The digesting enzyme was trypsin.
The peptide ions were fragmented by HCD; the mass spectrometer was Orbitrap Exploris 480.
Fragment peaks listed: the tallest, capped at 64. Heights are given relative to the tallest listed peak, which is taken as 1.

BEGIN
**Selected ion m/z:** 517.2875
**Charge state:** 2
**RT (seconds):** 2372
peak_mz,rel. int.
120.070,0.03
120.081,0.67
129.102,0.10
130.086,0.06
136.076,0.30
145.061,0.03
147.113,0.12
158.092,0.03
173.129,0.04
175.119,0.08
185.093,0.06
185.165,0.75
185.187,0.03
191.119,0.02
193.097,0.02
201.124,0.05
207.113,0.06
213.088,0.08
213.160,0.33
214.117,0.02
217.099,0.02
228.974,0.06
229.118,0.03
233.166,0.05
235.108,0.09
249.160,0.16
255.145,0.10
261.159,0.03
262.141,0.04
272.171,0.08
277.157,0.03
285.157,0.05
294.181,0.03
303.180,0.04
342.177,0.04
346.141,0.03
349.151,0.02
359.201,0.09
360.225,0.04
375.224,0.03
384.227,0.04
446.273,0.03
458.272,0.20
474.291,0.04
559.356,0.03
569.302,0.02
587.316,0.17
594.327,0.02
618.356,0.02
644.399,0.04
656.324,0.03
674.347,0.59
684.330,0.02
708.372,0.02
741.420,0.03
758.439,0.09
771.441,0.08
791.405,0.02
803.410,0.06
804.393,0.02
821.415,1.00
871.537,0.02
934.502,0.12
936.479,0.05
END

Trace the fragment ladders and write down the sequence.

In neutral form, the 2+ precursor at m/z 517.2875 has a mass of 1032.560 Da.

From the C-terminus, the y series, with water plus one proton (19.018) as its origin:
y1 175.119: +156.101 = R
y2 272.171: +97.052 = P
y3 359.201: +87.030 = S
y4 458.272: +99.071 = V
y5 587.316: +129.044 = E
y6 674.347: +87.031 = S
y7 821.415: +147.068 = F
y8 934.502: +113.087 = L/I
From the final y ion to the full peptide (MH+): 99.07 = V

The b series goes from the N-terminus, and its starting value is a proton (1.007):
b2 213.160: +212.153 = a mass that would fit L/I + V
b3 360.225: +147.065 = F

Matched to VLFSEVSPR, 1032.560 Da calc. The ladders do not distinguish L from I.

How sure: 0.99
Annotated peaks: imm(F) at 120.081; y(1)-NH3+ at 158.092; y(1)+ at 175.119; internal-SP at 185.093; a(2)+ at 185.165; internal-EV-CO at 201.124; internal-FS-CO at 207.113; b(2)+ at 213.160; internal-FS-H2O at 217.099; internal-EV at 229.118; internal-LF-CO at 233.166; internal-FS at 235.108; y(2)-NH3+ at 255.145; internal-LF at 261.159; y(2)+ at 272.171; y(5)-H2O++ at 285.157; y(3)-NH3+ at 342.177; y(3)+ at 359.201; b(3)+ at 360.225; y(4)+ at 458.272; y(5)-H2O+ at 569.302; y(5)+ at 587.316; y(6)+ at 674.347; y(7)-H2O+ at 803.410; y(7)-NH3+ at 804.393; y(7)+ at 821.415; y(8)+ at 934.502